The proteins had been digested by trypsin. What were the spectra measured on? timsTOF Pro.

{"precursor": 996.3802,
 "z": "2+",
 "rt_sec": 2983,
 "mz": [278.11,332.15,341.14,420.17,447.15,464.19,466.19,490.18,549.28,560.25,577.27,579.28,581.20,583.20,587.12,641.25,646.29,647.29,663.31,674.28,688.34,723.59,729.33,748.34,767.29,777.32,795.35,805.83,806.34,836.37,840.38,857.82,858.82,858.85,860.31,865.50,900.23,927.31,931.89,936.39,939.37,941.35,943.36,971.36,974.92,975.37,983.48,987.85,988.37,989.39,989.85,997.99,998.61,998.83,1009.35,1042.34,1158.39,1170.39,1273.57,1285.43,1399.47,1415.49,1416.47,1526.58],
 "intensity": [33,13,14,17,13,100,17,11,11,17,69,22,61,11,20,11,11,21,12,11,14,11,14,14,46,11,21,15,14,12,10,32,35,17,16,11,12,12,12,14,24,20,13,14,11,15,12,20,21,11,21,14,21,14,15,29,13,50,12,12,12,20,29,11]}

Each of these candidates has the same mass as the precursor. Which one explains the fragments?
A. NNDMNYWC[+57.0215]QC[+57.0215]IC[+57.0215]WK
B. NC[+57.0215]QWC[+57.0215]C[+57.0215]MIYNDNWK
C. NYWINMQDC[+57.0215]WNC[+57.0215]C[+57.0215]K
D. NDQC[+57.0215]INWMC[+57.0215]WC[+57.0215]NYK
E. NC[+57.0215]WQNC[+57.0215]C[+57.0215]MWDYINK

Final answer: C, NYWINMQDC[+57.0215]WNC[+57.0215]C[+57.0215]K. A count of matched b and y ions gives 1 for A, 1 for B, 9 for C, 1 for D and 1 for E.

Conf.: 0.99
What each peak is: 464.19 [b3]; 577.27 [b4]; 581.20 [y4]; 1170.39 [y8]; 767.29 [y5]; 278.11 [b2]; 857.82 [y12^2+]; 1042.34 [y7]; 939.37 [y13^2+]; 1415.49 [y10]; 987.85 [precursor-NH3^2+]; 560.25 [b4-NH3]; 927.31 [y6]; 549.28 [a4]; 674.28 [b5-NH3]